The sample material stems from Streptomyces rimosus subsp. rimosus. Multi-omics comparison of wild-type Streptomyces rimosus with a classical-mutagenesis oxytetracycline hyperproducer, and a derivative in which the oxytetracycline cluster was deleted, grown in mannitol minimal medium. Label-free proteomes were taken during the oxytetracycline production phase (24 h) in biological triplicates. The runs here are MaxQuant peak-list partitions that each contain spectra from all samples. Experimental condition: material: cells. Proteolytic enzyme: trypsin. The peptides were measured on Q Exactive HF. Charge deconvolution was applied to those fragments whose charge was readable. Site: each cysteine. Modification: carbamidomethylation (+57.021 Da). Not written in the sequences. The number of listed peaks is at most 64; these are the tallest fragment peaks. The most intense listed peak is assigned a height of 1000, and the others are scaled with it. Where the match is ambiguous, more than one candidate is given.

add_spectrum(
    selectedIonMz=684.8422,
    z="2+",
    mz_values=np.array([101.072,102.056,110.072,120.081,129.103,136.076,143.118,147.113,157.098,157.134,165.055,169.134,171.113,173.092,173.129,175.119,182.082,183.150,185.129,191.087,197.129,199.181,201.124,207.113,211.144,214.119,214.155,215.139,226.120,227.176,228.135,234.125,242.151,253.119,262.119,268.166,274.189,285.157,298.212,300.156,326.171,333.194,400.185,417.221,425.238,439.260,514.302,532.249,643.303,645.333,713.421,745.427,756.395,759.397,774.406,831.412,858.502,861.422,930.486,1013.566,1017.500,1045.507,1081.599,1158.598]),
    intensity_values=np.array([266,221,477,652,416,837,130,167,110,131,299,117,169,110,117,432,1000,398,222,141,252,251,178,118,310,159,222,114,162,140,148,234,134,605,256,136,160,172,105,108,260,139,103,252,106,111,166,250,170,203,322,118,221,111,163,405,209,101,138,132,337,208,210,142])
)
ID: DKDGNLLFGGVAY [0.75]
Observed mass: 1367.670 Da
Fragment assignments:
imm. F: 120.081
imm. Y: 136.076
y1: 182.082
internal GGV: 214.119
b2-H2O: 226.120
internal GVA: 228.135
y2: 253.119
internal FGG: 262.119
internal GNL: 285.157
internal DGNL: 400.185
b6: 643.303
b7: 756.395
b10: 1017.500